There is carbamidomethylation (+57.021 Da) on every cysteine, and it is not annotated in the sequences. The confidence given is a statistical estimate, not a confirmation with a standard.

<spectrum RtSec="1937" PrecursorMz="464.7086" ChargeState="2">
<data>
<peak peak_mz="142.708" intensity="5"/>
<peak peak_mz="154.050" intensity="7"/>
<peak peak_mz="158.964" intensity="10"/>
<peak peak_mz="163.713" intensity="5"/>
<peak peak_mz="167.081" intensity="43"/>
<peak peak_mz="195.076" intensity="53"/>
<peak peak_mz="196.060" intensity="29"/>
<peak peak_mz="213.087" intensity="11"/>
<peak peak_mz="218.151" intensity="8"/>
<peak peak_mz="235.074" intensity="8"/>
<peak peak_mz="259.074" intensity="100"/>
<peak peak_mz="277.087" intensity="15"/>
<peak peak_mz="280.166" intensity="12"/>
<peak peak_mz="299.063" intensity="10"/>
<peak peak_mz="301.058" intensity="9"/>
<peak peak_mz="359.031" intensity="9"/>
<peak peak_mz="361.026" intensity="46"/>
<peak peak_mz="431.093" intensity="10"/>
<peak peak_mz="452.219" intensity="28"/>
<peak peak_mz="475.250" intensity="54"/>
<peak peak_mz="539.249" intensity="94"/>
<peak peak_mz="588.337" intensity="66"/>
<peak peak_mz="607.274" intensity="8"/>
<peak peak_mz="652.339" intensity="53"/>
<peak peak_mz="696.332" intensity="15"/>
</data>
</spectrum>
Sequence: EM(+15.99)ISSM(+15.99)AK - firm
Mods: oxidation on M2 and oxidation on M6
Calculated mass: 927.4042 Da
Error: -1.6 ppm
Explained intensity: 62%
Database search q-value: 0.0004
Source protein: Alanine dehydrogenase (alaDH, Q6MKC3)
Residues: 253-260
Observed mass: 927.403 Da
Stretches of unproven order: E1-M2, S5-M6, A7-K8
Labelled peaks: [(218.151, "y2 +AK"), (452.219, "y4 +SM(+15.99)"), (539.249, "y5 +S"), (652.339, "y6 +I"), (277.087, "b2 +EM(+15.99)"), (475.250, "y5-CH4SO"), (588.337, "y6-CH4SO"), (213.087, "b2-CH4SO"), (259.074, "b2-H2O"), (235.074, "internal SM(+15.99)")]

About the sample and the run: Experimental condition: organism: Bdellovibrio bacteriovorus; material: cells; extract: whole cell extract; method: Q Exactive, HCD, 120 min gradient. Peptides were generated by digestion with trypsin. For these spectra the fragmentation method was HCD.